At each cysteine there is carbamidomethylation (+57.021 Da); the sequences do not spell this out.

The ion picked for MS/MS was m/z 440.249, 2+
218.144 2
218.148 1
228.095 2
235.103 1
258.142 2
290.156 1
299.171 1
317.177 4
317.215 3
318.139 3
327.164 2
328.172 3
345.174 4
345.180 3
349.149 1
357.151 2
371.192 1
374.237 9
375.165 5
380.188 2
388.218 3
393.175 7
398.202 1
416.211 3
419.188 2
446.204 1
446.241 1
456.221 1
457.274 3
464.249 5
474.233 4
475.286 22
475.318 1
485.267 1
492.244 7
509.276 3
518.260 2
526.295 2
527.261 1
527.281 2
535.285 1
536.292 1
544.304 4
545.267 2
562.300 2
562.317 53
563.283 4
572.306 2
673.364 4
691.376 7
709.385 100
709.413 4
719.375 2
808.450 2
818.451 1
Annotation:
ion	m/z
y2 +AK	218.148
y3 +V	317.215
y4 +G	374.237
y5 +T	475.286
y6 +S	562.317
y7 +F	709.385
y8 +V	808.450
b6	563.283
y5-H2O	457.274
y6-H2O	544.304
y7-H2O	691.376
b6-H2O	545.267
a6	535.285
internal TGV	258.142
internal STGV	345.174
internal FSTG	393.175
Potential peptides:
- AVFSTGVAK | 0.99
Mods: none
Formula: C40H66N10O12
Share of listed intensity explained: 71%
Bond coverage: 7 of 8
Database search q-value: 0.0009
Measured neutral mass: 878.483 Da
Stretches of unproven order: A8-K9

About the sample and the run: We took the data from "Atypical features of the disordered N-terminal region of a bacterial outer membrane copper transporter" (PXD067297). Sampled organism(s): Caulobacter vibrioides NA1000. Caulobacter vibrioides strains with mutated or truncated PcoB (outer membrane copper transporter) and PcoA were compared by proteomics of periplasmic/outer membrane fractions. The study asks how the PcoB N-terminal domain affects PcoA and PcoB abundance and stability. Proteins were subjected to digestion with trypsin. Instrument of acquisition: timsTOF Pro.